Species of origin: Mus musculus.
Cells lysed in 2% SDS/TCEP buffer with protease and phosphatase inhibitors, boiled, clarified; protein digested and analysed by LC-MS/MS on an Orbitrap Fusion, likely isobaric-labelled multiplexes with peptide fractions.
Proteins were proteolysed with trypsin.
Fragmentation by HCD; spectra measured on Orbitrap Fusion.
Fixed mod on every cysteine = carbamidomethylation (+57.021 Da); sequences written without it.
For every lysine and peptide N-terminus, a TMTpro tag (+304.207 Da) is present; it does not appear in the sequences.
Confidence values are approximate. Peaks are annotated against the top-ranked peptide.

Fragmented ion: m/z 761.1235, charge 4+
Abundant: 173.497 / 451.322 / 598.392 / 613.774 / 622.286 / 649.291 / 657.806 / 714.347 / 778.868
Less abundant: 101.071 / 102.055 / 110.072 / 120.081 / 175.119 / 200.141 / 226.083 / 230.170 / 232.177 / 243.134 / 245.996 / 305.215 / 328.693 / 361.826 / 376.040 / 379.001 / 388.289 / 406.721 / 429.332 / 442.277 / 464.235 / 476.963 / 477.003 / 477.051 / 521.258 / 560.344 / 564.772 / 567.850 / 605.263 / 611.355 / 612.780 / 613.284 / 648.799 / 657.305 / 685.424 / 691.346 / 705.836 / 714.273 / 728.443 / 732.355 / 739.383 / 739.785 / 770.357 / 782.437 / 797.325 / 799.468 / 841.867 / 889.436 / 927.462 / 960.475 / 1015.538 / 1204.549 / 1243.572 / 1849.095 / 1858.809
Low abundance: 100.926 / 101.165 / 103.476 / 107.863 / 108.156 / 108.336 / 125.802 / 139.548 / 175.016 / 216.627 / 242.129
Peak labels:
m/z 451.322: y1 +K
m/z 598.392: y2 +F
m/z 685.424: y3 +S
m/z 799.468: y4 +N
m/z 1015.538: y6 +SE
m/z 442.277: b1 +H
m/z 406.721: b4^2 +QNQ
m/z 927.462: b5 +D
m/z 464.235: b5^2
m/z 521.258: b6^2 +N
m/z 564.772: b7^2 +S
m/z 1243.572: b8 +D
m/z 622.286: b8^2
m/z 657.806: b9^2 +A
m/z 714.347: b10^2 +I
m/z 778.868: b11^2 +E
m/z 782.437: y4-NH3
m/z 613.284: b8-H2O^2
m/z 613.774: b8-NH3^2
m/z 648.799: b9-H2O^2
m/z 649.291: b9-NH3^2
m/z 705.836: b10-NH3^2
m/z 770.357: b11-NH3^2
m/z 243.134: internal IE
m/z 101.071: imm. Q
m/z 102.055: imm. E
m/z 110.072: imm. H
m/z 120.081: imm. F
m/z 305.215: cleaved tag
Rank 1: HQNQDNSDAIELNQDSENSFK [almost certain, 99%]
Mods: only the fixed ones; Molecular formula: C114[13C]14H199N33[15N]4O48; Theoretical neutral mass: 3040.4619 Da; Precursor error: +1.0 ppm; Protein: Chromosome-associated kinesin KIF4 (Kif4, P33174); Neutral mass: 3040.465 Da